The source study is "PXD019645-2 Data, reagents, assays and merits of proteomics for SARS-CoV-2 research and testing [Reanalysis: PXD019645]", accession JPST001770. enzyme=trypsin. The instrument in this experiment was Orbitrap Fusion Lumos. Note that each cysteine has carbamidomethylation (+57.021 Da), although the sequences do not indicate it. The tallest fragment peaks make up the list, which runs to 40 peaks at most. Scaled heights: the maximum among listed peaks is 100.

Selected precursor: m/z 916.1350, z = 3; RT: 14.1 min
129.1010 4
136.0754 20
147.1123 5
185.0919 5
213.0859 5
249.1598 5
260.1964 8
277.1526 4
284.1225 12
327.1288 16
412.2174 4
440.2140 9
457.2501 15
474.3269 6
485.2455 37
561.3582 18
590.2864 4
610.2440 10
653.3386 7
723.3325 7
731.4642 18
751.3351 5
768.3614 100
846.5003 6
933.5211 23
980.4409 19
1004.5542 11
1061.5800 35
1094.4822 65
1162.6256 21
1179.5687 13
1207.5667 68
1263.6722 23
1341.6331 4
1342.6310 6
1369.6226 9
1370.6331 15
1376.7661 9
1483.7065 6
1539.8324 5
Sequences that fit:
1. RDGGVPADPDNIYLTTGASDGISTILK - 0.99
PTMs: none
Molecular formula: C118H192N32O43
Calculated mass: 2745.3821 Da
Precursor mass error: +0.4 ppm
Share of listed intensity explained: 95%
Cleavages seen: 17 of 26
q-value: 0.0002
Interpreted peaks:
129.1010 4 y1-18
136.0754 20 imm(Y)
147.1123 5 y1
185.0919 5 int DP-28
213.0859 5 int DP
249.1598 5 int IY-28
260.1964 8 y2
277.1526 4 int IY
284.1225 12 int PAD
327.1288 16 int PDN
412.2174 4 n/a
440.2140 9 int PDNI
457.2501 15 a5
474.3269 6 y4
485.2455 37 b5
561.3582 18 y5
590.2864 4 n/a
610.2440 10 int PADPDN
653.3386 7 b7
723.3325 7 n/a
731.4642 18 y7
751.3351 5 b8-17
768.3614 100 b8
846.5003 6 n/a
933.5211 23 y9
980.4409 19 b10
1004.5542 11 y10
1061.5800 35 y11
1094.4822 65 b11
1162.6256 21 y12
1179.5687 13 a12
1207.5667 68 b12
1263.6722 23 y13
1341.6331 4 n/a
1342.6310 6 a13
1369.6226 9 n/a
1370.6331 15 b13
1376.7661 9 y14
1483.7065 6 b14
1539.8324 5 y15